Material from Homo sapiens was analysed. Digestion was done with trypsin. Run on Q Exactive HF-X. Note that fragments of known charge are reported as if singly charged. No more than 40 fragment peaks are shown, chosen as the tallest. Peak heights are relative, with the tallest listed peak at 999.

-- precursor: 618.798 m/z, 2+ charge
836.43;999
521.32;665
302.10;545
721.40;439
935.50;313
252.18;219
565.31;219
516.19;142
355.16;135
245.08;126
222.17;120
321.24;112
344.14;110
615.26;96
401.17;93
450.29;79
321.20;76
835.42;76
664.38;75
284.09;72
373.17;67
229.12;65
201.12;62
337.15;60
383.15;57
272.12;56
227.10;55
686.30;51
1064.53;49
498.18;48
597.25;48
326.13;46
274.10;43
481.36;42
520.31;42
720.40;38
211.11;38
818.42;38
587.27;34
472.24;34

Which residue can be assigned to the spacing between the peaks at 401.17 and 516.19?
The separation is 115.02, consistent with aspartate (D) at residue mass 115.03.

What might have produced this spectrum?
GDEVDGVDEVAK[+4.0251] [99%]

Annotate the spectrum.
222.17 y2, 321.24 y3, 450.29 y4, 565.31 y5, 664.38 y6, 721.40 y7, 836.43 y8, 935.50 y9, 1064.53 y10, 302.10 b3, 401.17 b4, 516.19 b5, 818.42 y8-H2O, 284.09 b3-H2O, 383.15 b4-H2O, 498.18 b5-H2O, 274.10 a3, 373.17 a4, 201.12 int. EV-CO, 211.11 int. EV-H2O, 229.12 int. EV, 245.08 int. DE, 272.12 int. VDG, 326.13 int. DEV-H2O, 344.14 int. DEV

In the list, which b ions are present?
b3, b4 and b5.

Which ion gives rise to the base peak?
m/z: 836.43 | Ion: y8 | Description: the last 8 residues (DGVDEVAK), charge 1+

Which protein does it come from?
Poly [ADP-ribose] polymerase 1 (PARP1, P09874), residues 210 to 221.